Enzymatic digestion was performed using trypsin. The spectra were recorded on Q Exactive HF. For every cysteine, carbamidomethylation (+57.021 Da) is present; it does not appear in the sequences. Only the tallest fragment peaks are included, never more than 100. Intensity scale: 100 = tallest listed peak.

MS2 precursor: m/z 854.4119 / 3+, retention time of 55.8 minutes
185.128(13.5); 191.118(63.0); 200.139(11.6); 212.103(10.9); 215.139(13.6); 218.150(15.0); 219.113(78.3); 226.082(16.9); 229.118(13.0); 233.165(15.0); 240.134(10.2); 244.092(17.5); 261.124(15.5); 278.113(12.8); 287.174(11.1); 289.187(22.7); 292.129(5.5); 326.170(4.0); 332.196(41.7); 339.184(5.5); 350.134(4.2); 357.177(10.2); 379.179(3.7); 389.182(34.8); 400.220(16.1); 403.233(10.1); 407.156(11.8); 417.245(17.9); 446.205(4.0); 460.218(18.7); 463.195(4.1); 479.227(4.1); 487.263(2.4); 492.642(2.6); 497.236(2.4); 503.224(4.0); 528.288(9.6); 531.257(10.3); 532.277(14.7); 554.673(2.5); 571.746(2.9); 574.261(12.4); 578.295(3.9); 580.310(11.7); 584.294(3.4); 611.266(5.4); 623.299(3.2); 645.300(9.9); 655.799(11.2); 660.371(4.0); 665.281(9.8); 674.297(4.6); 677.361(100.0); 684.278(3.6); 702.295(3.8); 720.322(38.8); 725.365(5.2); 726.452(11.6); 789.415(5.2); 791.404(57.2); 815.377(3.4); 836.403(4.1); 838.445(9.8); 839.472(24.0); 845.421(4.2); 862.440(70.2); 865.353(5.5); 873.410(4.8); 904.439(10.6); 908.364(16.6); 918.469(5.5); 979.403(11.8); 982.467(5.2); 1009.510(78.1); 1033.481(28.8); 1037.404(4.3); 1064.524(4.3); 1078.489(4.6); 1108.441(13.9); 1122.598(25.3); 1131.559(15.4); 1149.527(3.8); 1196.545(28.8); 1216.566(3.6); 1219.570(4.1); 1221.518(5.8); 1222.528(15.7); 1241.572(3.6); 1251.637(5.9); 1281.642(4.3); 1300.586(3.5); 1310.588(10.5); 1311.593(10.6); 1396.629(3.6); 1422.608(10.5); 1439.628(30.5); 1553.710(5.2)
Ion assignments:
677.361	y6
219.113	b2
1009.510	y9
862.440	y8
191.118	a2
791.404	y7
332.196	b3
720.322	b12^2
389.182	internal PYQ
1439.628	b12
1033.481	b9
1196.545	b10
1122.598	y10
289.187	y3
460.218	internal PYQA
417.245	y4
244.092	internal NE
226.082	internal NE-H2O
400.220	y4-NH3
261.124	internal PY
218.150	y2
532.277	b5
185.128	internal IA
278.113	internal YN
407.156	internal EYN
580.310	y5
200.139	y2-H2O
655.799	b11^2
212.103	internal NP
1311.593	b11 iso1
904.439	b8
1422.608	b12-NH3
1310.588	b11
531.257	internal PYQAA
357.177	internal NEL
403.233	b4
1251.637	y11
292.129	internal YQ
339.184	y6^2
789.415	b7
845.421	y8-NH3
503.224	internal NPYQ
660.371	b6
446.205	internal ANPY
Proposed sequence: AFIAEKEDEYNELFANPYQAAK
Chance of being right: 99%
Elemental formula: C117H169N27O38; Mass error: +0.7 ppm; Explained intensity: 74%; Cleavages seen: 19 of 21; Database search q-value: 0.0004; Residues the ladder does not order: A1-F2, A21-K22